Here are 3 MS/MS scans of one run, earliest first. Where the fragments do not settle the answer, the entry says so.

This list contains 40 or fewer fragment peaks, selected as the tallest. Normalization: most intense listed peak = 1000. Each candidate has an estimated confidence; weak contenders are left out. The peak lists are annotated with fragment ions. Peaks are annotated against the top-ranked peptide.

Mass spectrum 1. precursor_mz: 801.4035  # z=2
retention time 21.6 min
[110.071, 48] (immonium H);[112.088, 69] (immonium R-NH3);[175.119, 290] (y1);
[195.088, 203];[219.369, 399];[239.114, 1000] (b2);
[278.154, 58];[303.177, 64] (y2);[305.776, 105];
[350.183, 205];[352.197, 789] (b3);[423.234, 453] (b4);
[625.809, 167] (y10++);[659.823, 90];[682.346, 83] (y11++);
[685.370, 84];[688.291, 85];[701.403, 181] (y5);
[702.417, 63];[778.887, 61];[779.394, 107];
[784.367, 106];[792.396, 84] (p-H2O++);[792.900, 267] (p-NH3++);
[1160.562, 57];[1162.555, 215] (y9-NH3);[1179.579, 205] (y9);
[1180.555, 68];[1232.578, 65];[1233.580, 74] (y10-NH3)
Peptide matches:
* THLAP[Oxidation]YSDELRQR - 0.70
* something unlisted - 0.30
Observed mass: 1600.792 Da

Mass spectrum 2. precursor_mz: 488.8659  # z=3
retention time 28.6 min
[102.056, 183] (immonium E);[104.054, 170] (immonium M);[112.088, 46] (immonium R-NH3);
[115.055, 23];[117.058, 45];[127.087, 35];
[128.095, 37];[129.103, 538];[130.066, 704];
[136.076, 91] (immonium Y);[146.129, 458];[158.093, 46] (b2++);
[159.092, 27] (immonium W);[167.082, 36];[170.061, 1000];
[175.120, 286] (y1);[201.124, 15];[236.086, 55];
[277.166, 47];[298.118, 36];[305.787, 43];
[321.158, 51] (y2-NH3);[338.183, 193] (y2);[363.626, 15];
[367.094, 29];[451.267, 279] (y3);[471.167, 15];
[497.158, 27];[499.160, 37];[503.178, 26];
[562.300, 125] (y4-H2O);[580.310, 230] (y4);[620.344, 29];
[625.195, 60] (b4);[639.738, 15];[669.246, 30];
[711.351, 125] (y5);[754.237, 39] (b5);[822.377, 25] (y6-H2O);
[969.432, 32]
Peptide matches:
* KWQEEMELYR and an iron(III) ion in place of three protons (+52.911 Da), position not fixed by the fragments - 0.90
Observed mass: 1463.576 Da

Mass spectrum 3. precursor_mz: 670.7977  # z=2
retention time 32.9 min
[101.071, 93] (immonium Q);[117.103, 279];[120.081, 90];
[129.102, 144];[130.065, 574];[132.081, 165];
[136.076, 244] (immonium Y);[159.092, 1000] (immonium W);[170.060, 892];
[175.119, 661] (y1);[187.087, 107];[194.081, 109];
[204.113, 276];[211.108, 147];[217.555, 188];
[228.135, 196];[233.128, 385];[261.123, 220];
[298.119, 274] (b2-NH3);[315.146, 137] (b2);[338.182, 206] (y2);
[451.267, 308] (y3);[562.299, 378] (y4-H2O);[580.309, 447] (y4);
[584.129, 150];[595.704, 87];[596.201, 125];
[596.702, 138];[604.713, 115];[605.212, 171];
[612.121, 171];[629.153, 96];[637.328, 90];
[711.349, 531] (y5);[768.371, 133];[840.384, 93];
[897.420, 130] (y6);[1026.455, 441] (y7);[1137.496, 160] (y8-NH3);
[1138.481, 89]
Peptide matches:
* WQEE[Carbamidomethyl]MELYR - 0.40
* WQE[Carbamidomethyl]EMELYR - 0.20
* WQEEME[Carbamidomethyl]LYR - 0.10
* something unlisted - 0.30
Localization is not certain.
Observed mass: 1339.581 Da

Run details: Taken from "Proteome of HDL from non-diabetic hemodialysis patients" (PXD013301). Source species: Homo sapiens. Recorded for this sample: material: HDL from plasma; clinical group: healthy control (potential kidney donor). Protease: trypsin. The measurements were made on Q Exactive.